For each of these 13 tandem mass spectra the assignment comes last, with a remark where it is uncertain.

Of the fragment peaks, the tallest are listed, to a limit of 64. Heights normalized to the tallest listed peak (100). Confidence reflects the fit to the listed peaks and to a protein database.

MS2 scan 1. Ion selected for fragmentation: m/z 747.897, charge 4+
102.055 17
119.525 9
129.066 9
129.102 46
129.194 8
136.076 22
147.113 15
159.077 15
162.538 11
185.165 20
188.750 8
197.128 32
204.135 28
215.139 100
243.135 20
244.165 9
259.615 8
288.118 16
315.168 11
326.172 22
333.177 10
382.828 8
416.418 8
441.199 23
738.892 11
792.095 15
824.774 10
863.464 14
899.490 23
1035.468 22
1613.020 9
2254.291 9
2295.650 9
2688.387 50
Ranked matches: unknown

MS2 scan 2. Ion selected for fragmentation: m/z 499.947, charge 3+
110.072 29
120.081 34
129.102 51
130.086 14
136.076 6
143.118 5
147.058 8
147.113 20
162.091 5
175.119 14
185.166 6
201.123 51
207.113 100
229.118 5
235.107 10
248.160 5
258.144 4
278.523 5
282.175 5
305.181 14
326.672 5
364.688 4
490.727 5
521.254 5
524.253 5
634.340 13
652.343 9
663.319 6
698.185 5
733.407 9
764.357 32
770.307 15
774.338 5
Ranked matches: not identified

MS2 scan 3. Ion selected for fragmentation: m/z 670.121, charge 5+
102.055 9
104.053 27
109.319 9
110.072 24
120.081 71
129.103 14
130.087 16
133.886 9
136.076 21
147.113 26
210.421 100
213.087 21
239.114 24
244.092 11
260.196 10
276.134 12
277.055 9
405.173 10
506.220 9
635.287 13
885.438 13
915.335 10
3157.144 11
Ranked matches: unidentified

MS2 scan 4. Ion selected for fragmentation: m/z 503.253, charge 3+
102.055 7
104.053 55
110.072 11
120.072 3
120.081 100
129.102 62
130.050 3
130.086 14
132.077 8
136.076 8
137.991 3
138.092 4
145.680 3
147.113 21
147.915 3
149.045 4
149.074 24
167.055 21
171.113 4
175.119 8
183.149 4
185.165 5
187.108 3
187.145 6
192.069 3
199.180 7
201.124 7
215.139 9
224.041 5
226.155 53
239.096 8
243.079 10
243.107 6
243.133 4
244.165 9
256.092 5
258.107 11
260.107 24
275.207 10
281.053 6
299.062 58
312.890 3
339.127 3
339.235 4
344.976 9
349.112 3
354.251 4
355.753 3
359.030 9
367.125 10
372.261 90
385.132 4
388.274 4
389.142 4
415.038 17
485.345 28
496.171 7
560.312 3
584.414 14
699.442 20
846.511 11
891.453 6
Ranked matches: no reliable match

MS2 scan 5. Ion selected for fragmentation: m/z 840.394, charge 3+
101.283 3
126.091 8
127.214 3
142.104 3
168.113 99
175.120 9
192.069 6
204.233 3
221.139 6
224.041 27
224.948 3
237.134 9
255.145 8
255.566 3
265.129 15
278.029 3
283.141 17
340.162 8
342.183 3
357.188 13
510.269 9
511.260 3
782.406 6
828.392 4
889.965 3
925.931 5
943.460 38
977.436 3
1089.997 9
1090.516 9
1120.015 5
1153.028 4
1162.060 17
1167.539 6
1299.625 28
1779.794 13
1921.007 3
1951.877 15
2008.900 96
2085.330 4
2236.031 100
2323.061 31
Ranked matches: unassigned

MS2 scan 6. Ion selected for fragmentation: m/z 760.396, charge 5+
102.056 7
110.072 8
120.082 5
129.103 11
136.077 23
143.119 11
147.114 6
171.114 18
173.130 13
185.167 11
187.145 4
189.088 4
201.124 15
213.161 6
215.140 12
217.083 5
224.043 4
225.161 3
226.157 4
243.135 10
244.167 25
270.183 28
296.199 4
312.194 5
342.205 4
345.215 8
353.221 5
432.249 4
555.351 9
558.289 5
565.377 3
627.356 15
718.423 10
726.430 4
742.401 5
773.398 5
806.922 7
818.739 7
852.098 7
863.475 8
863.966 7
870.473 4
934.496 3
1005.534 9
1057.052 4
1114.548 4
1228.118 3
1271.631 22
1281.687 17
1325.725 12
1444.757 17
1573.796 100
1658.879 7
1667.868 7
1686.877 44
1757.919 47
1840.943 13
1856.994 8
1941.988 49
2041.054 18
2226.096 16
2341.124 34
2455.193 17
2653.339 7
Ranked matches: {"GIVKEDERSPLGYELAVTDIEVIHEATDYPITPK": "99%"}
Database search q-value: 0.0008
Peaks accounted for:
y(1): 147.114
y(2): 244.167
y(3): 345.215
y(5): 555.351
y(6): 718.423
y(8): 934.496
y(9): 1005.534
y(11): 1271.631
y(13)^2+: 742.401
y(14)^2+: 806.922
y(15)^2+: 863.475
y(16): 1840.943
y(17): 1941.988
y(18): 2041.054
b(2): 171.114
b(3): 270.183
b(12): 1281.687
b(13): 1444.757
b(14): 1573.796
b(15): 1686.877
b(16): 1757.919
b(17): 1856.994
y(1)-H2O: 129.103
y(2)-H2O: 226.157
a(2): 143.119
a(15): 1658.879
VT-CO internal: 173.130
IV-CO internal: 185.167
IT-CO internal: 187.145
TD-CO internal: 189.088
VT internal: 201.124
IV internal: 213.161
IT internal: 215.140
TD internal: 217.083
EL internal: 243.135
PIT internal: 312.194
IEV internal: 342.205
Imm-E: 102.056
Imm-H: 110.072
Imm-Y: 136.077

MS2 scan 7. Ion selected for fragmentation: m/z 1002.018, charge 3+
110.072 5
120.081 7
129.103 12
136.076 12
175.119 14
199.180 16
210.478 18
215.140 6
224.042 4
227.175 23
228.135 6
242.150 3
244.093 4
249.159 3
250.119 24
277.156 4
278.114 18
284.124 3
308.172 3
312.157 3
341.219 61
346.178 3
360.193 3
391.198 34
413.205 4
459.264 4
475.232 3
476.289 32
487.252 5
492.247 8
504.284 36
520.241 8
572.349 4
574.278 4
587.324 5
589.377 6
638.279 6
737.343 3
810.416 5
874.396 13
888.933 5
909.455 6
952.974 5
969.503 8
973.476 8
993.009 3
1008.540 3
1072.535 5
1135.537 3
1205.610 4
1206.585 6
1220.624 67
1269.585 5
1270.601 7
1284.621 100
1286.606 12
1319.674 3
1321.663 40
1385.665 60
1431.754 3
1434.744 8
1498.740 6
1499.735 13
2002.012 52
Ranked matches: no confident match

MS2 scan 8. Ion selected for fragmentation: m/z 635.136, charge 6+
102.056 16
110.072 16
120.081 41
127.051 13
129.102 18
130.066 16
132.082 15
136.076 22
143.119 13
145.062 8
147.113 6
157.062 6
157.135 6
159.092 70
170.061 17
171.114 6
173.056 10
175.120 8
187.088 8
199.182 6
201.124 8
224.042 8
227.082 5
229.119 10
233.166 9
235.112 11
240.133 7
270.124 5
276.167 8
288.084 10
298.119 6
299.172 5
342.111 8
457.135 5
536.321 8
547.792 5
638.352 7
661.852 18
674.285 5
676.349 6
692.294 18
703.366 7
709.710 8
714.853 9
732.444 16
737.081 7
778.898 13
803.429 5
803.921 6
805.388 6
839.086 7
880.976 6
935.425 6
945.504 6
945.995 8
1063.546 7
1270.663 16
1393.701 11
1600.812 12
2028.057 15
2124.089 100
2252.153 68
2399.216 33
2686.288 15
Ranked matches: {"EKGFDDIEWGDDFGAPHETAIAEHYDKPVFITR": "90%"}
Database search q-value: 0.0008
Peaks accounted for:
y(1): 175.120
y(2): 276.167
y(4): 536.321
y(6): 732.444
y(10)^2+: 638.352
y(15)^2+: 880.976
y(16)^2+: 945.504
y(17)^3+: 676.349
y(18): 2124.089
y(20): 2252.153
y(21): 2399.216
y(24): 2686.288
b(6): 692.294
b(7): 805.388
b(2)-H2O: 240.133
b(6)-H2O: 674.285
a(1): 102.056
GD-CO internal: 145.062
GD internal: 173.056
DI-CO internal: 201.124
DI internal: 229.119
GDD internal: 288.084
Imm-H: 110.072
Imm-F: 120.081
Imm-Y: 136.076
Imm-W: 159.092

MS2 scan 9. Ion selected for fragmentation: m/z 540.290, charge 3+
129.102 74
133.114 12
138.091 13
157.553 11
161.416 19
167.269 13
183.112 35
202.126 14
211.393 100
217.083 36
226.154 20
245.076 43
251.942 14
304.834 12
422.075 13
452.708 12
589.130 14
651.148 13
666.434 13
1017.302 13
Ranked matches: unidentified

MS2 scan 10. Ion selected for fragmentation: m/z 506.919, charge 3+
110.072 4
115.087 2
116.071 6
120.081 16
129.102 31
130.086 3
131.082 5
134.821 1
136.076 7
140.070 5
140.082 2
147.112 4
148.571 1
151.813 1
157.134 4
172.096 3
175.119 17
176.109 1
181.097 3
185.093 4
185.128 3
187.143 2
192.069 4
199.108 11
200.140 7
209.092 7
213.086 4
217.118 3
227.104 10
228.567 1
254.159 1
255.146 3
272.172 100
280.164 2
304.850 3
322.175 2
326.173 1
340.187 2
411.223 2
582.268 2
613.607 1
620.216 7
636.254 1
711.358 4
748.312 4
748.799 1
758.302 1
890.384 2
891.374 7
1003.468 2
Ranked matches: unidentified

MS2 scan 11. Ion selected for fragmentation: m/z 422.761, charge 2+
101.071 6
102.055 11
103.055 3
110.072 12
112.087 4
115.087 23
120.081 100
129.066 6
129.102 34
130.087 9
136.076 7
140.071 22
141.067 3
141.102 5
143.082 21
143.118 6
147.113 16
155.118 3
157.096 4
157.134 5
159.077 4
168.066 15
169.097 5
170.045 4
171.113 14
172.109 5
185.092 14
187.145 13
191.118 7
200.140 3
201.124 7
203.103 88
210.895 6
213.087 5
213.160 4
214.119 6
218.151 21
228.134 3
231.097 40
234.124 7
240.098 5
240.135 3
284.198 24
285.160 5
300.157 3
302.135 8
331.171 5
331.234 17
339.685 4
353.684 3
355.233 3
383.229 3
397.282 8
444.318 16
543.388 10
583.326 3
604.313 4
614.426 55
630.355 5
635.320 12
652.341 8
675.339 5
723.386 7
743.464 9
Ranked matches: {"TEAVLIAK": "99%"}
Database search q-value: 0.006
Peaks accounted for:
y(1): 147.113
y(2): 218.151
y(3): 331.234
y(4): 444.318
y(5): 543.388
y(6): 614.426
y(7): 743.464
b(2): 231.097
b(3): 302.135
y(1)-H2O: 129.102
y(1)-NH3: 130.087
y(2)-H2O: 200.140
y(2)-NH3: 201.124
b(2)-H2O: 213.087
a(2): 203.103
AVL internal: 284.198
EAV internal: 300.157
AVLI internal: 397.282
Imm-E: 102.055

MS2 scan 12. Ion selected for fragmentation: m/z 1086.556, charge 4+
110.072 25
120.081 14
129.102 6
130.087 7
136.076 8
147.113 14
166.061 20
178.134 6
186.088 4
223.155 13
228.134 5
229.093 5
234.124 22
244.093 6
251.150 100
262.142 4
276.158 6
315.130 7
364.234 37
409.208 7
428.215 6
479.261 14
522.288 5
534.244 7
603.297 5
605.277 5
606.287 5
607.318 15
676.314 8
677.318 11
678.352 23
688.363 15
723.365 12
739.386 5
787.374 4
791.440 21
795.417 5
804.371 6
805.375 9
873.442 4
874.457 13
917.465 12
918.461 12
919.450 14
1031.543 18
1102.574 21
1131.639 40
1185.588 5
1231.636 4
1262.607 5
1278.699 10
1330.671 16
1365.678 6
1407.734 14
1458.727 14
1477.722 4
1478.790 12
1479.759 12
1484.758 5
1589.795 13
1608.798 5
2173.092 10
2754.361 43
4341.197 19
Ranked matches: {"LHIDGAAIGNNEGITLPHEELAALYDHAEFPVIVSNLFDK": "90%"}
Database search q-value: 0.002
Peaks accounted for:
y(1): 147.113
y(2): 262.142
y(3): 409.208
y(4): 522.288
y(6): 723.365
y(10): 1131.639
y(11): 1278.699
y(13): 1478.790
y(24): 2754.361
y(26)^2+: 1484.758
b(2): 251.150
b(3): 364.234
b(4): 479.261
b(6): 607.318
b(7): 678.352
b(8): 791.440
b(12)^2+: 603.297
b(13): 1262.607
b(16)^2+: 795.417
y(1)-H2O: 129.102
y(1)-NH3: 130.087
b(15)-H2O: 1458.727
a(2): 223.155
NL internal: 228.134
NN internal: 229.093
NE internal: 244.093
DGAA internal: 315.130
PHEEL internal: 606.287
Imm-H: 110.072
Imm-F: 120.081
Imm-Y: 136.076

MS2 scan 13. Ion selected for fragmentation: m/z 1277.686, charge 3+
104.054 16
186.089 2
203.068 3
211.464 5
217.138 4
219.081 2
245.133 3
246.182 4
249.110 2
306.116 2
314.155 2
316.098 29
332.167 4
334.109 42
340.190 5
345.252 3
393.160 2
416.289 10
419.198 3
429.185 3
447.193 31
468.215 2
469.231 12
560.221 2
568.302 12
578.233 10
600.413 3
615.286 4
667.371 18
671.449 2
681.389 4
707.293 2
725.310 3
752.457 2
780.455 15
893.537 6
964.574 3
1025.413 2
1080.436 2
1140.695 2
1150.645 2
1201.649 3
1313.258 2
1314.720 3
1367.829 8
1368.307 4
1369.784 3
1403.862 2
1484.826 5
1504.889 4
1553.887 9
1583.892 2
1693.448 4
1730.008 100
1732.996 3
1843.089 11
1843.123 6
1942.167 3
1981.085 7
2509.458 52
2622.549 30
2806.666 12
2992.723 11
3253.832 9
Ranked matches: {"DSMIMFNGEAILPLEEVVLPGAHNLENILAAIAVVK": "99%"}
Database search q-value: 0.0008
Peaks accounted for:
y(2): 246.182
y(3): 345.252
y(4): 416.289
y(6): 600.413
y(7): 671.449
y(11): 1140.695
y(13): 1367.829
y(14): 1504.889
y(17): 1730.008
y(18): 1843.089
y(19): 1942.167
y(24): 2509.458
y(25): 2622.549
y(26)^2+: 1368.307
y(27): 2806.666
y(29): 2992.723
y(30)^2+: 1553.887
y(31): 3253.832
b(2): 203.068
b(3): 334.109
b(4): 447.193
b(5): 578.233
b(6): 725.310
b(9): 1025.413
b(3)-H2O: 316.098
b(4)-H2O: 429.185
b(5)-H2O: 560.221
b(6)-H2O: 707.293
a(3): 306.116
a(4): 419.198
MI-CO internal: 217.138
SM internal: 219.081
MI internal: 245.133
SMI-H2O internal: 314.155
SMI internal: 332.167
PLE internal: 340.190
MFN internal: 393.160
PLEE internal: 469.231
PLEEV internal: 568.302
PLEEVV internal: 667.371
Imm-M: 104.054

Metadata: Sample origin: Bacillus subtilis subsp. subtilis str. 168. Enzyme used for proteolysis: trypsin. Run on Q Exactive.